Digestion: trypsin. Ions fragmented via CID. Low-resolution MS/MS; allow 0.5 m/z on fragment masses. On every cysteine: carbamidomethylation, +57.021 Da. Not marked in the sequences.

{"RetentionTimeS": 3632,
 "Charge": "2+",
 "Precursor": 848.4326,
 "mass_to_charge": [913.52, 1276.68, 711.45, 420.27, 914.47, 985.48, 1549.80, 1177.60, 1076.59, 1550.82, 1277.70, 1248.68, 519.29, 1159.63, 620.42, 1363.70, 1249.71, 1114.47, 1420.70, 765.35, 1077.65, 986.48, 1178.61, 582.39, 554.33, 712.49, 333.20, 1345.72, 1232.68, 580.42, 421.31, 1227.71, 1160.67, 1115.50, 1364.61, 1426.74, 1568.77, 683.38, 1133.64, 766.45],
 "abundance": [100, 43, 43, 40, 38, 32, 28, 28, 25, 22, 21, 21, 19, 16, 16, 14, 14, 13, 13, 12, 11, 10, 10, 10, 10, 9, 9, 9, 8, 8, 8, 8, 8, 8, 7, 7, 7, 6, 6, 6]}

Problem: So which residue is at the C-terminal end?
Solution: Lysine, symbol K.

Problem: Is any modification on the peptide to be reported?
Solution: No, there is none to report.

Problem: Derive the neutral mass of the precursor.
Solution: Mass (neutral) 1694.851 Da, computed as (m/z − 1.00728) × 2.

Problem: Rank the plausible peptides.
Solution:
  LRQALESDYTVSGEK (prob. 99%)

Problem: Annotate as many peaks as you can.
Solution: 333.20 [y3]; 420.27 [y4]; 421.31 [y4 M+1]; 519.29 [y5]; 554.33 [a5]; 580.42 [b10-H2O^2]; 582.39 [b5]; 620.42 [y6]; 683.38 [a6]; 711.45 [b6]; 712.49 [b6 M+1]; 765.35 [y7-H2O]; 913.52 [b8]; 914.47 [b8 M+1]; 985.48 [y9]; 986.48 [y9 M+1]; 1076.59 [b9]; 1077.65 [b9 M+1]; 1114.47 [y10]; 1115.50 [y10 M+1]; 1159.63 [b10-H2O]; 1177.60 [b10]; 1178.61 [b10 M+1]; 1227.71 [y11]; 1248.68 [a11]; 1276.68 [b11]; 1277.70 [b11 M+1]; 1345.72 [b12-H2O]; 1363.70 [b12]; 1364.61 [b12 M+1]; 1420.70 [b13]; 1426.74 [y13]; 1549.80 [b14]; 1550.82 [b14 M+1]